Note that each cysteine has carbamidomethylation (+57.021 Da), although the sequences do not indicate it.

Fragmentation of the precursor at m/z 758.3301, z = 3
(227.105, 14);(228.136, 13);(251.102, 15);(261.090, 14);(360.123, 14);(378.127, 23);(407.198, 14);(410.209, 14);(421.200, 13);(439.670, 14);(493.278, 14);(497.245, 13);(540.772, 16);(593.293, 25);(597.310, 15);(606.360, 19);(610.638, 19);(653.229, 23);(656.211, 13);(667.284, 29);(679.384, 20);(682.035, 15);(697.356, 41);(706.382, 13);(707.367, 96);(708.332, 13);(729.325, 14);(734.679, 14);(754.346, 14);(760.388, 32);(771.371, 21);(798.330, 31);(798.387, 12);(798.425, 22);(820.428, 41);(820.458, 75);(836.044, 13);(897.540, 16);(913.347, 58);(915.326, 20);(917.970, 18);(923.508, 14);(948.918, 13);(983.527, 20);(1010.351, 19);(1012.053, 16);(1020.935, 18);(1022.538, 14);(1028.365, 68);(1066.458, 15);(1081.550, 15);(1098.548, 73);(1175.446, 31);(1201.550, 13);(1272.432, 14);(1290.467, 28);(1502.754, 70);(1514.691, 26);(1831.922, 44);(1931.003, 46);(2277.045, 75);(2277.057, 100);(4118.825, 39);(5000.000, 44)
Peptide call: DVLEHIIYDFDDMEMMEK
Estimated confidence: 99%
Formula: C99H149N21O34S3 | Calculated mass: 2271.9738 Da | Precursor error: -2.3 ppm | Intensity explained: 35% | Cleavages seen: 9 of 17
Interpreted peaks:
mz,ion
707.367,b6
820.458,b7
1098.548,b9
1028.365,y8
913.347,y7
1175.446,y9
798.330,y6
667.284,y5
1290.467,y10
983.527,b8
1010.351,y8-H2O
1020.935,y16-H2O++
540.772,b9-H2O++
493.278,LEHI internal
407.198,y3
729.325,b12-H2O++

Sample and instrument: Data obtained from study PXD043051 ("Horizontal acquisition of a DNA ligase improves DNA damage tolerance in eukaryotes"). Sample species: Adineta vaga. Sample conditions: material: whole animal soluble protein extract. The digesting enzyme was trypsin. Measurements were performed with timsTOF Pro as the instrument.